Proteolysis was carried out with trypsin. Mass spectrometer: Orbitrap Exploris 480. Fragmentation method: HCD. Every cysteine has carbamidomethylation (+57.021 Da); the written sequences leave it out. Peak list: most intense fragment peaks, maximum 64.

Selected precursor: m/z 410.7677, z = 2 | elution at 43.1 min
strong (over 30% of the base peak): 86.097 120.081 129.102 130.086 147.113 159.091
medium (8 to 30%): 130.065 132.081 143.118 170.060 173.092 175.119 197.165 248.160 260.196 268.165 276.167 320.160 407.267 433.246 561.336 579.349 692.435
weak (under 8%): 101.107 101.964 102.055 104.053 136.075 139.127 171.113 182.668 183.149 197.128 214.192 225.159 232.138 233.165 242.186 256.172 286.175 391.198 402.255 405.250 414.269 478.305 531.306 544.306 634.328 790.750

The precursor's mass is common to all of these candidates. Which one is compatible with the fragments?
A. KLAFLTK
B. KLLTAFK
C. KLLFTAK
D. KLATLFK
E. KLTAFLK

Select E (KLTAFLK). Ion types: b and y; matched: 5 for A, 4 for B, 4 for C, 6 for D and 9 for E.

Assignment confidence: very strong, 99%
Ions assigned:
imm L/I	86.097
a1	101.107
imm F	120.081
y1-H2O	129.102
y1-NH3	130.086
y1	147.113
internal TA	173.092
a2	214.192
b2-NH3	225.159
b2	242.186
y2	260.196
internal LTA-H2O	268.165
internal LTA	286.175
internal TAF	320.160
parent-NH3^2	402.255
y3	407.267
b4	414.269
internal LTAF	433.246
y4	478.305
b5-NH3	544.306
b5	561.336
y5	579.349
y6	692.435